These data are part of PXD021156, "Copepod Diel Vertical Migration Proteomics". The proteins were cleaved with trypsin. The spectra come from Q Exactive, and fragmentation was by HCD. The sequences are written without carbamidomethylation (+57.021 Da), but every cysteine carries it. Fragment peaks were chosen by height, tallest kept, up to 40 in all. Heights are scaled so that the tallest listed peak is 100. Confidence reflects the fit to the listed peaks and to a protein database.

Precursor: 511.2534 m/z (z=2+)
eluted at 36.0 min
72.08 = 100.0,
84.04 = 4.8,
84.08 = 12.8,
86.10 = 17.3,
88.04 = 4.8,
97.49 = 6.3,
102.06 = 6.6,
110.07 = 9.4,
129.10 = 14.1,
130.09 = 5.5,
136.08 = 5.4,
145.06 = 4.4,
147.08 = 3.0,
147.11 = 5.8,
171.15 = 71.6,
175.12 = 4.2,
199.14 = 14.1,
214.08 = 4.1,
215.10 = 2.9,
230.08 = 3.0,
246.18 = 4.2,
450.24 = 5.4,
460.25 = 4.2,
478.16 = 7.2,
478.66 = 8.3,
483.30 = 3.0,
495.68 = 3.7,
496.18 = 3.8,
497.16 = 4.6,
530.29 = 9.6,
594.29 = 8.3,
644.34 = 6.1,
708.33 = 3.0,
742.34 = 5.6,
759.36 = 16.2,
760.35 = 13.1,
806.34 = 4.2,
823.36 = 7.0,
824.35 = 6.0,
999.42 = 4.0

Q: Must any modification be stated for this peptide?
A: Yes: oxidation on M8.

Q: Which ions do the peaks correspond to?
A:
* 147.11 = y1
* 246.18 = y2
* 450.24 = y4
* 594.29 = y6
* 708.33 = y7
* 823.36 = y8
* 199.14 = b2
* 129.10 = y1-H2O
* 130.09 = y1-NH3
* 530.29 = y6-CH4SO
* 644.34 = y7-CH4SO
* 759.36 = y8-CH4SO
* 806.34 = y8-NH3
* 171.15 = a2
* 145.06 = GS internal
* 215.10 = VD internal
* 230.08 = DN internal
* 72.08 = imm V
* 84.08 = imm K-NH3
* 88.04 = imm D

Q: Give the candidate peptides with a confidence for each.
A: VVDNGSGM[Oxidation]VK
Est. probability: 99%